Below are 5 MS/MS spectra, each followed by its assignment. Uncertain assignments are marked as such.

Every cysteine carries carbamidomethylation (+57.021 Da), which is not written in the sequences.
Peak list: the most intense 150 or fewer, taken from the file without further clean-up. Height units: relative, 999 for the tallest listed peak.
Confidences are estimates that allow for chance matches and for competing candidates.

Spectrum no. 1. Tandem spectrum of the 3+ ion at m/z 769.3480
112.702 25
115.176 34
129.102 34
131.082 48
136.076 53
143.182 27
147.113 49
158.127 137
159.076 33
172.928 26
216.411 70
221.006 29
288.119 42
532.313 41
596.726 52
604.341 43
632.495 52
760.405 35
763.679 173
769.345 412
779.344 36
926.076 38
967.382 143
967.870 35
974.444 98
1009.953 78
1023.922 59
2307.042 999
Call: TGEAYVQFEEPEMANQALLK, carrying a calcium ion in place of two protons (+37.947 Da) at an undetermined site (about even, 40%)
Labelled peaks:
| m/z | ion |
|---|---|
| 769.345 | precursor³⁺ |
| 763.679 | precursor-NH3³⁺ |
| 974.444 | y16²⁺ |
| 1009.953 | y17²⁺ |
| 136.076 | immonium Y |
| 147.113 | y1 |
| 131.082 | a2 |
| 288.119 | b3 |
| 779.344 | y13²⁺ |
| 129.102 | y1-H2O |
| 159.076 | b2 |

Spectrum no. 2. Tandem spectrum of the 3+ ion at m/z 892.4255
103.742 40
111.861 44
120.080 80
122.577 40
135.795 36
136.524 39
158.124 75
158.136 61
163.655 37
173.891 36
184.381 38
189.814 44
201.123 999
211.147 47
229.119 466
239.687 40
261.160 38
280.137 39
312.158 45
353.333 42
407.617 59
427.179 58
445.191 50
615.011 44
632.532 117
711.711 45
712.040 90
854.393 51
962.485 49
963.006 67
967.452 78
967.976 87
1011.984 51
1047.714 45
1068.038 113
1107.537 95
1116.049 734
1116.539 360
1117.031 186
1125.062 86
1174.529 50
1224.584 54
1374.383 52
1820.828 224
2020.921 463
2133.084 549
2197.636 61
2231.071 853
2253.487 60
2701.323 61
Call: none found

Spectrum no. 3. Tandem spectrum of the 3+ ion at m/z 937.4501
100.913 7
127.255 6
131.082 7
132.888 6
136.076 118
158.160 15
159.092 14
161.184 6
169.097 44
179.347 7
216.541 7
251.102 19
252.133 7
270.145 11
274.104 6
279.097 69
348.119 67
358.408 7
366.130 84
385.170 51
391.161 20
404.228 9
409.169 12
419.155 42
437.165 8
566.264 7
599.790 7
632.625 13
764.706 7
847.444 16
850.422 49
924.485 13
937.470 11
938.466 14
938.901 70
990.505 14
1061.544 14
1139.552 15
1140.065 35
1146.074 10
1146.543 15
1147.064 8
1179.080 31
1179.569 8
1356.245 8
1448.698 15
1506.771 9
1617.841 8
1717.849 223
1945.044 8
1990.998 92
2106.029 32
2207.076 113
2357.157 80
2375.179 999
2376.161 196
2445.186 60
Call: no peptide assigned

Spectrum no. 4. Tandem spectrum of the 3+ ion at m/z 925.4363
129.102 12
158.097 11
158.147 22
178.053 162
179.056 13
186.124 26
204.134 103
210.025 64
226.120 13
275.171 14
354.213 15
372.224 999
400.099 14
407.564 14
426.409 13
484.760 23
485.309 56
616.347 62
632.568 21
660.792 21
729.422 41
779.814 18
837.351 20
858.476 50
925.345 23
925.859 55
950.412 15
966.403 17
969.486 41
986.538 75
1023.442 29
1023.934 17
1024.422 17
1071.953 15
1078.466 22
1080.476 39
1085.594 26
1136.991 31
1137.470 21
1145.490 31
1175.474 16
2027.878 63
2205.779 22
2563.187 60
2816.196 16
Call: GGPPGQFHDNAN(-17.03)GGQNGTVQEIMIPAGK (less likely, 25%); GGPPGQFHDNANGGQN(-17.03)GTVQEIMIPAGK (less likely, 10%)
The peaks do not settle the modification site.
Labelled peaks (first sequence):
| m/z | ion |
|---|---|
| 372.224 | y4 |
| 204.134 | y2 |
| 986.538 | y9 |
| 2027.878 | b21-H2O |
| 616.347 | y6 |
| 2563.187 | y25 |
| 485.309 | y5 |
| 858.476 | y8 |
| 729.422 | y7 |
| 1145.490 | b23²⁺ |
| 1136.991 | b23-NH3²⁺ |
| 1023.442 | b21²⁺ |
| 186.124 | y2-H2O |
| 1085.594 | y10 |
| 484.760 | y9-H2O²⁺ |
| 1078.466 | b11 |
| 1175.474 | b12 |
| 950.412 | b20-NH3²⁺ |
| 354.213 | y4-H2O |
| 275.171 | y3 |
| 226.120 | internal-PAG |
| 129.102 | y1-H2O |

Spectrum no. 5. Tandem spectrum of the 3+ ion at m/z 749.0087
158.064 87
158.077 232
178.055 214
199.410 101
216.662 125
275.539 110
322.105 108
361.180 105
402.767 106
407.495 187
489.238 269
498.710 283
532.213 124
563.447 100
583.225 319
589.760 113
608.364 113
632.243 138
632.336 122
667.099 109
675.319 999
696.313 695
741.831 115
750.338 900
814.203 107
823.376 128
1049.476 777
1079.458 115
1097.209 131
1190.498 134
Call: HCE(+14.02)AAIGNETVCTLWQEGR (less likely, 20%); HCE(+14.02)AALGNETVCTLWQEGR (less likely, 20%)
I/L variants: identical fragment masses.
Labelled peaks (first sequence):
| m/z | ion |
|---|---|
| 675.319 | y5 |
| 1049.476 | y8 |
| 696.313 | b6 |
| 583.225 | b5 |
| 498.710 | b9²⁺ |
| 489.238 | y4 |
| 823.376 | y14-NH3²⁺ |
| 1079.458 | b10-H2O |
| 589.760 | b11-H2O²⁺ |
| 361.180 | y3 |

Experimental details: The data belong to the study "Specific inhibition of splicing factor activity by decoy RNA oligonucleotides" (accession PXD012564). The sample was prepared from Homo sapiens. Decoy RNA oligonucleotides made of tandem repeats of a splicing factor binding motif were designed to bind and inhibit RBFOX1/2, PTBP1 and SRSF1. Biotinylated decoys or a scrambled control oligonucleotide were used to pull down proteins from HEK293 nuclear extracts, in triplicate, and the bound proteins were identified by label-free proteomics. Cleaved with trypsin. The instrument was Q Exactive. Charge deconvolution was applied to those fragments whose charge was readable.